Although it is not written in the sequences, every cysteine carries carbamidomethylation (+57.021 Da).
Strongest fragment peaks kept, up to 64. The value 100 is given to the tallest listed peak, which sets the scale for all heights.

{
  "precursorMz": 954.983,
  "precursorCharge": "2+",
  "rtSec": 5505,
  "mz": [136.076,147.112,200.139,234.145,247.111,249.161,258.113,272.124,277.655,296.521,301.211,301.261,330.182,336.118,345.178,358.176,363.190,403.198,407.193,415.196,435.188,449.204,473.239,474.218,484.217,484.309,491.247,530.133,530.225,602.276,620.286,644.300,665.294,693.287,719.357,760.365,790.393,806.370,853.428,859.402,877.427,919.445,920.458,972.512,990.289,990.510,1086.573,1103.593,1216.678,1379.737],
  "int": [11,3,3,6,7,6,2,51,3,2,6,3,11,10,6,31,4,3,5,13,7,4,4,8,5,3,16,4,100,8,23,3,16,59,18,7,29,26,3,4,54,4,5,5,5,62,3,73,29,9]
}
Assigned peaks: {"147.112": "y1 +K", "234.145": "y2 +S", "363.190": "y3 +E", "491.247": "y4 +Q", "620.286": "y5 +E", "719.357": "y6 +V", "790.393": "y7 +A", "877.427": "y8 +S", "990.510": "y9 +L", "1103.593": "y10 +I", "1216.678": "y11 +I", "1379.737": "y12 +Y", "358.176": "b3 +[-17.0265]-QFV", "415.196": "b4 +G", "530.225": "b5 +D", "693.287": "b6 +Y", "806.370": "b7 +I", "345.178": "y3-H2O", "473.239": "y4-H2O", "474.218": "y4-NH3", "602.276": "y5-H2O", "1086.573": "y10-NH3", "330.182": "a3", "665.294": "a6", "272.124": "int(VGD)", "336.118": "int(GDY)", "435.188": "int(VGDY)", "449.204": "int(GDYI)", "136.076": "imm. Y"}
Leading candidate: [-17.0265]-QFVGDYIILSAVEQESK (0.99)
Calculated mass: 1907.9517 Da; Cleavages seen: 14 of 16; Protein match: TonB-dependent receptor domain protein (PBR_0805, D8E0I0); Residues: 651-667; Organism: Segatella baroniae; Neutral mass: 1907.951 Da

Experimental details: The sample comes from Segatella baroniae B14. Experimental condition: strain: B14; material: cells; medium: M2-B. Proteins were cut into peptides with trypsin. Mass spectrometer: Q Exactive HF. Fragmentation method: HCD.